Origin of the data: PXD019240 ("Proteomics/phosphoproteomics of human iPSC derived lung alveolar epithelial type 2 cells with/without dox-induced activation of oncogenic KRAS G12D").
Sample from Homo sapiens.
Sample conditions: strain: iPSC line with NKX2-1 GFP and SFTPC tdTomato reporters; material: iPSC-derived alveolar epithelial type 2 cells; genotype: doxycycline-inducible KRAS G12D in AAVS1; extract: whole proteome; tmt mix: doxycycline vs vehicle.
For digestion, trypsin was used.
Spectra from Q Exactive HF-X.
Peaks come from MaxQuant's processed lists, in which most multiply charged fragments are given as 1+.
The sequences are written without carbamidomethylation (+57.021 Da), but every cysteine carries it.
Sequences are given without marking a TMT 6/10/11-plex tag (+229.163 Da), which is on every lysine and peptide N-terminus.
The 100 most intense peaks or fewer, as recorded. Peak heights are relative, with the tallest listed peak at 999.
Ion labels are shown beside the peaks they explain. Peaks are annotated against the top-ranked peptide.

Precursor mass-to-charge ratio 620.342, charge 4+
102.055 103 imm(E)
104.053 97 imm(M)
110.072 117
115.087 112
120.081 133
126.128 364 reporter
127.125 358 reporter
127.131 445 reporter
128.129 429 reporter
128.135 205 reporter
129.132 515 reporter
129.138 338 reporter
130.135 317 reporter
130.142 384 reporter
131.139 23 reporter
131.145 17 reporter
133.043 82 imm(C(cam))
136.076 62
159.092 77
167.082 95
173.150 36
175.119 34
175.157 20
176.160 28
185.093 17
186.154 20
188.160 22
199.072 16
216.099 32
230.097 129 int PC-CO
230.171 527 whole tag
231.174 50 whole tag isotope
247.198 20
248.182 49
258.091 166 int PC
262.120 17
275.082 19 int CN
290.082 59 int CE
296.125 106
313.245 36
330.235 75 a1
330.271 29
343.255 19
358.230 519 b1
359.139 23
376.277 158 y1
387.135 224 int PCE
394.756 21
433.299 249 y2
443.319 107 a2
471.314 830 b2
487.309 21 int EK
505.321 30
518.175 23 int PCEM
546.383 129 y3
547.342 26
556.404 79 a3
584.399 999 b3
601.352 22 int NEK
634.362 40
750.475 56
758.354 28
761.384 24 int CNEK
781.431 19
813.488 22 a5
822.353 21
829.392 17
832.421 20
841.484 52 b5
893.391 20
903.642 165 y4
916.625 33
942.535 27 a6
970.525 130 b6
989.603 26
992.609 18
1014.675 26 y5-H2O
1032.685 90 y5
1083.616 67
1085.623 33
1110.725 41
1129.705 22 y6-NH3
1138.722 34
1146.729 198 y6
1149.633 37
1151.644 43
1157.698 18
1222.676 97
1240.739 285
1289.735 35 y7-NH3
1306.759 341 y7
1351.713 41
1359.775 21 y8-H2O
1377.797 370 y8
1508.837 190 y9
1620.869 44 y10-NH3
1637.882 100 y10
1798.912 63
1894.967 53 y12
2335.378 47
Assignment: QLLPCEMACNEKLGK (almost certain, 99%)
Modified residues: only the fixed ones | Molecular formula: C98[13C]12H187N24[15N]3O30S3 | Calculated mass: 2477.3413 Da | Intensity explained: 81% | Cleavages seen: 13 of 14 | Protein: N-acetylneuraminate-9-phosphate synthase (NANS, Q9NR45) | Species: Homo sapiens | Measured neutral mass: 2477.339 Da | Order not fixed by the main ion series: P4-C5